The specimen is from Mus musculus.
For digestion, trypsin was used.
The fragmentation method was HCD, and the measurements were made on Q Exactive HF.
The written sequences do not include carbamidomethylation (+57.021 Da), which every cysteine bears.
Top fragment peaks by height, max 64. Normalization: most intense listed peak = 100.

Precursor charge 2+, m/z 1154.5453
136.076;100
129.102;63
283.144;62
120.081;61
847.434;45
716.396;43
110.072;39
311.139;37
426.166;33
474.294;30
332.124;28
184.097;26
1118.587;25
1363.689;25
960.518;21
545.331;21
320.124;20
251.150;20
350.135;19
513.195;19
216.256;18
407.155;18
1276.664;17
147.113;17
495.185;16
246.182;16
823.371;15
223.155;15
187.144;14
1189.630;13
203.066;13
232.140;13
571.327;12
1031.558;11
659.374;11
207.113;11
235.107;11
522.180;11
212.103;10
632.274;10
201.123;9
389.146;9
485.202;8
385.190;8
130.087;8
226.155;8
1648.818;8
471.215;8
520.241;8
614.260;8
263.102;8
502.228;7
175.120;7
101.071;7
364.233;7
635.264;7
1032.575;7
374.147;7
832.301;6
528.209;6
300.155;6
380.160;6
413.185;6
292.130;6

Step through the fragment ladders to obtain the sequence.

Since the precursor at m/z 1154.5453 has charge 2+, its neutral mass is 2307.076 Da.

Here is the y series, read from the C-terminus and starting from water plus a proton (19.018):
y1 147.113: +128.095 = K
y2 246.182: +99.069 = V
y? 474.294: +228.112 = a gap (could be D + L/I, or E + V, or M + P, in either order)
y? 545.331: +71.037 = A
y? 659.374: +114.043 = N
y? 716.396: +57.022 = G
y? 847.434: +131.038 = M
y? 960.518: +113.084 = L/I
y? 1031.558: +71.040 = A
y? 1118.587: +87.029 = S
y? 1189.630: +71.043 = A
y? 1276.664: +87.034 = S
y? 1363.689: +87.025 = S
y? 1648.818: +285.129 = a gap (could be E + R, or V + W, in either order)
From the last y ion to the intact peptide (MH+): 659.27 = an unread stretch

b-ion series, N-terminus onward, starting at 1.007 (a proton):
b2 311.139: +310.132 = a gap (could be F + Y, in either order)
b3 426.166: +115.027 = D
b4 513.195: +87.029 = S

b 513.195 plus y 1648.818 differs from the neutral mass plus two protons by 147.08 = F

So far the sequence reads [gap 310.132]DSF[gap 285.129]SSASALMGNA[gap 228.112]VK, with masses in place of the unread parts. Any L could be I.

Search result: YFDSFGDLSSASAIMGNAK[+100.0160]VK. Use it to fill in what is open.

YF accounts for the 310.132 gap (calc. 310.132).
GDL accounts for the 285.129 gap (calc. 285.132).
K[+100.0160] accounts for the 228.112 gap (calc. 228.111).
Total: 2307.073 Da calculated, 2307.076 Da from the precursor.

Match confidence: firm, 99%
Assigned peaks: 120.081 is imm F | 129.102 is y1-H2O | 130.087 is y1-NH3 | 136.076 is imm Y | 147.113 is y1 | 201.123 is int(LS) | 203.066 is int(DS) | 207.113 is int(SF-CO) | 235.107 is int(SF) | 246.182 is y2 | 263.102 is int(FD) | 283.144 is a2 | 292.130 is int(SFG) | 300.155 is int(AK[+100.0160]) | 311.139 is b2 | 320.124 is int(FGD) | 332.124 is int(FDS-H2O) | 350.135 is int(FDS) | 374.147 is int(MGNA) | 407.155 is int(DSFG) | 426.166 is b3 | 474.294 is y3 | 485.202 is a4 | 495.185 is b4-H2O | 513.195 is b4 | 545.331 is y4 | 659.374 is y5 | 716.396 is y6 | 847.434 is y7 | 960.518 is y8 | 1031.558 is y9 | 1118.587 is y10 | 1189.630 is y11 | 1276.664 is y12 | 1363.689 is y13 | 1648.818 is y16